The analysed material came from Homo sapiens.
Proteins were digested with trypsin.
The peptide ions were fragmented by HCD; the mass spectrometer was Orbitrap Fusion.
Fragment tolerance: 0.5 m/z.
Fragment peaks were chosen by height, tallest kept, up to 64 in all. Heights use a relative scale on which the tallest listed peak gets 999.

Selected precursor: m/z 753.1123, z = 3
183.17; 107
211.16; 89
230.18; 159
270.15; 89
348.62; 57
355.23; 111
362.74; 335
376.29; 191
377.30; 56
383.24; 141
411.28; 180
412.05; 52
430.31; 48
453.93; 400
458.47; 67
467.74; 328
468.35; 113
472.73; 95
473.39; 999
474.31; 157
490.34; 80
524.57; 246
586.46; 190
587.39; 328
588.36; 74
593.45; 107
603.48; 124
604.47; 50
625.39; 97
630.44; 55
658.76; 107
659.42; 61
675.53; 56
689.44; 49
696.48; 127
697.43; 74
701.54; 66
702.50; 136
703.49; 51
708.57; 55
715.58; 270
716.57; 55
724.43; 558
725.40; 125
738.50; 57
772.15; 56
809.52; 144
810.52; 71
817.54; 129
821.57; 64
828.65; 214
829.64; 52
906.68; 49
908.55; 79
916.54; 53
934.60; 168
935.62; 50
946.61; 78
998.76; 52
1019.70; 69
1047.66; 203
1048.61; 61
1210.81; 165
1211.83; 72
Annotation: {"376.29": "y1 +K(+229.16)", "473.39": "y2 +P", "586.46": "y3 +I", "828.65": "y5 +LE", "998.76": "y7 +GI", "1210.81": "y9 +PD", "458.47": "b2 +(+229.16)-DL", "587.39": "b3 +E", "724.43": "b4 +H", "362.74": "b4^2", "821.57": "b5 +P", "411.28": "b5^2", "934.60": "b6 +L", "467.74": "b6^2", "1047.66": "b7 +L", "524.57": "b7^2", "630.44": "b9^2 +PD", "658.76": "b10^2 +G", "772.15": "b12^2 +IL", "916.54": "b6-H2O", "430.31": "a2", "696.48": "a4", "1019.70": "a7", "715.58": "y4 or b11^2", "377.30": "y1 iso1", "474.31": "y2 iso1", "588.36": "b3 iso1", "725.40": "b4 iso1", "829.64": "y5 iso1", "935.62": "b6 iso1", "1048.61": "b7 iso1", "1211.83": "y9 iso1"}
Putative peptide: (+229.16)-DLEHPLLPDGILEIPK(+229.16) (confidence 99%)
Molecular formula: C99[13C]8H175N21[15N]2O29 | Mass error: +0.7 ppm | Bond coverage: 13 of 15 | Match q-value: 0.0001 | Taxon: Homo sapiens | Neutral mass: 2256.315 Da | Residues whose order the peaks leave open: D1-L2, P8-D9